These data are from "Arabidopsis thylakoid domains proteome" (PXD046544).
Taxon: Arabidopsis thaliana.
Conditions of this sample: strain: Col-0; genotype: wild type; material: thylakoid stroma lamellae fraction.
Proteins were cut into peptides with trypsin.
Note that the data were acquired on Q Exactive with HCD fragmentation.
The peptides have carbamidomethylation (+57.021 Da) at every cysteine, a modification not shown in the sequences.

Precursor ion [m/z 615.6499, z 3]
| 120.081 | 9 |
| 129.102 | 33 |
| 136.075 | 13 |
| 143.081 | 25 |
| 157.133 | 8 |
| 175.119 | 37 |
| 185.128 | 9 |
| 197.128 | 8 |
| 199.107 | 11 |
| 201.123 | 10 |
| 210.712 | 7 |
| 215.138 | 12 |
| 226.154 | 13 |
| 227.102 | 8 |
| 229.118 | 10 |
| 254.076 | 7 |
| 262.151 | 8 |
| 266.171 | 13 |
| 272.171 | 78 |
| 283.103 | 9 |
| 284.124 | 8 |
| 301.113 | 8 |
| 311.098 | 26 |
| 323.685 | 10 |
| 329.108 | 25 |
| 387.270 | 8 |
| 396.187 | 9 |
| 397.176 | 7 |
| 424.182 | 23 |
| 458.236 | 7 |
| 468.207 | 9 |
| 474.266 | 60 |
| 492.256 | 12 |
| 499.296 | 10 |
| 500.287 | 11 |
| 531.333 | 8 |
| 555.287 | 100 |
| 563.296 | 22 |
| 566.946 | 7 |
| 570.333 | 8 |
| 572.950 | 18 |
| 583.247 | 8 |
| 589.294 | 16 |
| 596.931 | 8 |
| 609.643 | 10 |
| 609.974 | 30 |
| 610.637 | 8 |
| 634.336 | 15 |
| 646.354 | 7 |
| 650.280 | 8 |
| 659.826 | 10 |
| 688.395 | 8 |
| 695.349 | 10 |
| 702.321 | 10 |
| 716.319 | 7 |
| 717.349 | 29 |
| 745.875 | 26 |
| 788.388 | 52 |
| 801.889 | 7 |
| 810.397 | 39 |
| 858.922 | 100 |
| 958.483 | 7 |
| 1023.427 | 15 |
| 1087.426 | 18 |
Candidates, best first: {"KPETATVEVEDDSIRR": "99%"}
Modified residues: none | Calculated mass: 1843.9276 Da | Precursor error: +0.2 ppm | Backbone bonds with an ion: 8 of 15 | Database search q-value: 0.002 | Observed mass: 1843.928 Da | Residues the ladder does not order: T6-D11, S13-R15
Peak labels:
| 120.081 | 9 | unknown
| 129.102 | 33 | unknown
| 136.075 | 13 | unknown
| 143.081 | 25 | unknown
| 157.133 | 8 | unknown
| 175.119 | 37 | y1+
| 185.128 | 9 | unknown
| 197.128 | 8 | unknown
| 199.107 | 11 | unknown
| 201.123 | 10 | unknown
| 210.712 | 7 | unknown
| 215.138 | 12 | unknown
| 226.154 | 13 | b2+
| 227.102 | 8 | unknown
| 229.118 | 10 | unknown
| 254.076 | 7 | unknown
| 262.151 | 8 | unknown
| 266.171 | 13 | y4++
| 272.171 | 78 | unknown
| 283.103 | 9 | unknown
| 284.124 | 8 | unknown
| 301.113 | 8 | unknown
| 311.098 | 26 | unknown
| 323.685 | 10 | y5++
| 329.108 | 25 | unknown
| 387.270 | 8 | unknown
| 396.187 | 9 | unknown
| 397.176 | 7 | unknown
| 424.182 | 23 | unknown
| 458.236 | 7 | unknown
| 468.207 | 9 | unknown
| 474.266 | 60 | unknown
| 492.256 | 12 | unknown
| 499.296 | 10 | unknown
| 500.287 | 11 | unknown
| 531.333 | 8 | y4+
| 555.287 | 100 | unknown
| 563.296 | 22 | unknown
| 566.946 | 7 | unknown
| 570.333 | 8 | unknown
| 572.950 | 18 | y15+++
| 583.247 | 8 | unknown
| 589.294 | 16 | unknown
| 596.931 | 8 | unknown
| 609.643 | 10 | p-H2O+++
| 609.974 | 30 | p-NH3+++
| 610.637 | 8 | unknown
| 634.336 | 15 | unknown
| 646.354 | 7 | y5+
| 650.280 | 8 | unknown
| 659.826 | 10 | y11++
| 688.395 | 8 | unknown
| 695.349 | 10 | y12++
| 702.321 | 10 | unknown
| 716.319 | 7 | unknown
| 717.349 | 29 | unknown
| 745.875 | 26 | y13++
| 788.388 | 52 | unknown
| 801.889 | 7 | y14-NH3++
| 810.397 | 39 | y14++
| 858.922 | 100 | y15++
| 958.483 | 7 | unknown
| 1023.427 | 15 | unknown
| 1087.426 | 18 | unknown